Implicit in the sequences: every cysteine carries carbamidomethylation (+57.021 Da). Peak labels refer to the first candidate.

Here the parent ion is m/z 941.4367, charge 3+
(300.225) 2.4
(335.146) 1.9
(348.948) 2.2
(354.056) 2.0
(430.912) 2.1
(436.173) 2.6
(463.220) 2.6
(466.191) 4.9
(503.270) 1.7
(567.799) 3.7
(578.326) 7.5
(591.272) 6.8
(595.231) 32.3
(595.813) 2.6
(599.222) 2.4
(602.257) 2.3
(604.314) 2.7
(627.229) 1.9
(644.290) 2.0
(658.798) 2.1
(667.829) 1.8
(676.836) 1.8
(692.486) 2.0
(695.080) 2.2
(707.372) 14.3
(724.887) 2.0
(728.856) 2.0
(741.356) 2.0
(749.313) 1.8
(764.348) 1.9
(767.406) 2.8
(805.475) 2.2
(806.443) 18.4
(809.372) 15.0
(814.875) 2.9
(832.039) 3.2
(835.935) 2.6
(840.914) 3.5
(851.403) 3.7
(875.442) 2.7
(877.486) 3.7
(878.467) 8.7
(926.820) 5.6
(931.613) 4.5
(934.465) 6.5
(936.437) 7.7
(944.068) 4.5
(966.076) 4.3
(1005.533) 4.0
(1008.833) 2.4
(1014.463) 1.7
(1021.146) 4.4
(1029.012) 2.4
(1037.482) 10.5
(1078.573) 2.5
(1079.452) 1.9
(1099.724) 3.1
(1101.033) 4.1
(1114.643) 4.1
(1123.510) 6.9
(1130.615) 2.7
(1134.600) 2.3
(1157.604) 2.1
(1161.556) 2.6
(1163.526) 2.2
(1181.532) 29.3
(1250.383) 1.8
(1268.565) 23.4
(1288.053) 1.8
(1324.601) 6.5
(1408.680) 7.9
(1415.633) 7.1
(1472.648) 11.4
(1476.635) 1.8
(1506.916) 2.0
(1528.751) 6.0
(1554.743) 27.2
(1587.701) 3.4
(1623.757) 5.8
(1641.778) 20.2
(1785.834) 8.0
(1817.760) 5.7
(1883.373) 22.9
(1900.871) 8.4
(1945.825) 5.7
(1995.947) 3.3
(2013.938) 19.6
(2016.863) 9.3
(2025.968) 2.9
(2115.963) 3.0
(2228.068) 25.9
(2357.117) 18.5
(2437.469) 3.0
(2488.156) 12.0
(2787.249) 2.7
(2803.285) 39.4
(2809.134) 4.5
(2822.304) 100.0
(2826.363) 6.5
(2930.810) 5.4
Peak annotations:
2822.304	precursor
595.231	y4
1181.532	y9
1554.743	b14
2228.068	b20
1268.565	y10
1641.778	b15
2013.938	b19
2357.117	b21
806.443	b7
809.372	y5
707.372	b6
2488.156	b22
1472.648	y12
1037.482	y7
2016.863	y17
1900.871	b18
1785.834	b17
578.326	b5
1415.633	y11
591.272	y9^2
1324.601	b23^2
1623.757	b15-H2O
1945.825	y16
1817.760	y15
466.191	y3
1005.533	b9
567.799	b10^2
877.486	b8
1587.701	y13
1995.947	b19-H2O
2115.963	y18
1134.600	b10
1163.526	y9-H2O
335.146	y2
503.270	b9^2
Interpretation: HVDLLEVAQETDGFSGSDLK(hib)EMCR (fairly high)
Elemental formula: C118H188N32O44S2 | Share of listed intensity explained: 65% | Backbone bonds with an ion: 18 of 23 | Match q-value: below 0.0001 | Source protein: Outer mitochondrial transmembrane helix translocase (Atad1, Q9D5T0) | Position in protein: 281-304 | Species: Mus musculus | Stretches of unproven order: H1-L5, G16-S17

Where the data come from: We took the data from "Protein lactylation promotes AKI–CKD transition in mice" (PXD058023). The material is from Mus musculus. Conditions of this sample: material: kidney. The enzyme used for digestion was trypsin. Instrument for these spectra: timsTOF Pro. The peak lists were processed by MaxQuant, which moves fragments of known charge to their 1+ m/z.